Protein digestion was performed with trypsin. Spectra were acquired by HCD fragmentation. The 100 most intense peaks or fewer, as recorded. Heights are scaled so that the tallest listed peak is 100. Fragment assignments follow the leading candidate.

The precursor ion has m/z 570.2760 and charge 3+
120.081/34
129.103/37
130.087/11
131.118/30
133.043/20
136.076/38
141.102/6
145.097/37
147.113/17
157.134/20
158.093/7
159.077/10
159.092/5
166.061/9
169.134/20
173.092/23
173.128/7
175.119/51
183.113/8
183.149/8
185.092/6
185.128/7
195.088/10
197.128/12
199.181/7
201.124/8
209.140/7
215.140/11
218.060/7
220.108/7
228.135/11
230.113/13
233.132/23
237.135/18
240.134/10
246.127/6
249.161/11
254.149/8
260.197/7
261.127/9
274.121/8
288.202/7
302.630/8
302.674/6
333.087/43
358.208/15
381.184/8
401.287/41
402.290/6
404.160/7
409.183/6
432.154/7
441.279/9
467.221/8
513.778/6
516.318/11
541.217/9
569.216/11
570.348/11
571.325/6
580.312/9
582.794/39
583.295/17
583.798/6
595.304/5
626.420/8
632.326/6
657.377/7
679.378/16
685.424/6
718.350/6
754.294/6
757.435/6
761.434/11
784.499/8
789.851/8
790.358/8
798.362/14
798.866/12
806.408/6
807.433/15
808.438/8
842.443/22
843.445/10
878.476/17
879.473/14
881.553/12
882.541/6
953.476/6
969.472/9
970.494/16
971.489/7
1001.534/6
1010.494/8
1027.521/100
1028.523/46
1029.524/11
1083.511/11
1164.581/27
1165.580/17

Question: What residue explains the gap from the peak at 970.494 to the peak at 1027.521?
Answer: The gap comes to 57.027. The residue that fits is glycine (G), residue mass 57.021.

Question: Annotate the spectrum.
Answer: 133.043 [Imm-C(cam)], 136.076 [Imm-Y], 158.093 [y1-NH3], 175.119 [y1], 246.127 [a2], 274.121 [b2], 288.202 [y2], 333.087 [int. C[Carbamidomethyl]GD], 401.287 [y3], 402.290 [y3 isotope], 409.183 [int. GDVH], 432.154 [int. C[Carbamidomethyl]GDV], 516.318 [y4], 582.794 [y9²⁺], 583.295 [y9²⁺ isotope], 583.798 [y9²⁺ 2nd isotope], 632.326 [y10²⁺], 679.378 [y5], 718.350 [y12²⁺], 789.851 [y13-NH3²⁺], 790.358 [y13-NH3²⁺ isotope], 798.362 [y13²⁺], 798.866 [y13²⁺ isotope], 842.443 [y6], 843.445 [y6 isotope], 953.476 [y7-NH3], 970.494 [y7], 971.489 [y7 isotope], 1010.494 [y8-NH3], 1027.521 [y8], 1028.523 [y8 isotope], 1029.524 [y8 2nd isotope], 1164.581 [y9], 1165.580 [y9 isotope]

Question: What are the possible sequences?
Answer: IC[Carbamidomethyl]GDVHGQYYDLLR
How sure: high, 99%

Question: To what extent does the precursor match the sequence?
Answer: Error in ppm: +1.3 (calculated m/z 570.2752).

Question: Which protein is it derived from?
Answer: Serine/threonine-protein phosphatase (EmuJ_001031100, A0A068YKA1), residues 61 to 74.